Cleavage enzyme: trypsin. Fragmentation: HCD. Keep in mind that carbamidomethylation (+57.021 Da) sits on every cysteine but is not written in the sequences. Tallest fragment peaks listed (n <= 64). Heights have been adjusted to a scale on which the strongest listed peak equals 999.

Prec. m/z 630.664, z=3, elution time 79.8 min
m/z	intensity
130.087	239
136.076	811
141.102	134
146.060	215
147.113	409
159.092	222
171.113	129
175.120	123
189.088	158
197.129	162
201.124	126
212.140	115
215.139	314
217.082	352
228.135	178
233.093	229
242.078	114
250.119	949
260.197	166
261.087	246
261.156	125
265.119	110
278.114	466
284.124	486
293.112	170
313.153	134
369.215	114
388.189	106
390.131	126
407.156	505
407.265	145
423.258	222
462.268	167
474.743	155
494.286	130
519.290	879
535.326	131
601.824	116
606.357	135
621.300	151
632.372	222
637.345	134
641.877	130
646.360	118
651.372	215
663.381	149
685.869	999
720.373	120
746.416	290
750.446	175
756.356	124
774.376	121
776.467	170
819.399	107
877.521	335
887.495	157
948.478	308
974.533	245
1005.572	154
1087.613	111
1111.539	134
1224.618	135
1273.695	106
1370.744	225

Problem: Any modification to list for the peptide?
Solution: No reportable modification.

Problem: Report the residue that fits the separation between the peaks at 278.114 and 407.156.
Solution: For a gap of 129.042, the match is glutamate (E), with residue mass 129.043.

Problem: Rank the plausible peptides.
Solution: NYEIPADLSHVLDYLK
Posterior probability: 99%
Not ruled out: none

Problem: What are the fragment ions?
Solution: 130.087 = y1-NH3, 136.076 = imm Y, 147.113 = y1, 201.124 = int(LS), 250.119 = a2, 260.197 = y2, 261.087 = b2-NH3, 265.119 = int(YE-CO), 278.114 = b2, 284.124 = int(PAD), 293.112 = int(YE), 390.131 = b3-NH3, 407.156 = b3, 423.258 = y3, 601.824 = y10++, 621.300 = int(PADLSH), 637.345 = y11++, 651.372 = y5, 685.869 = y12++, 750.446 = y6, 887.495 = y7, 974.533 = y8, 1087.613 = y9, 1370.744 = y12

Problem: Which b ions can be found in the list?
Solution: b2 and b3.

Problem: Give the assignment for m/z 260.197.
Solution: m/z 260.197 represents y2, namely the last 2 residues (LK), charge 1+.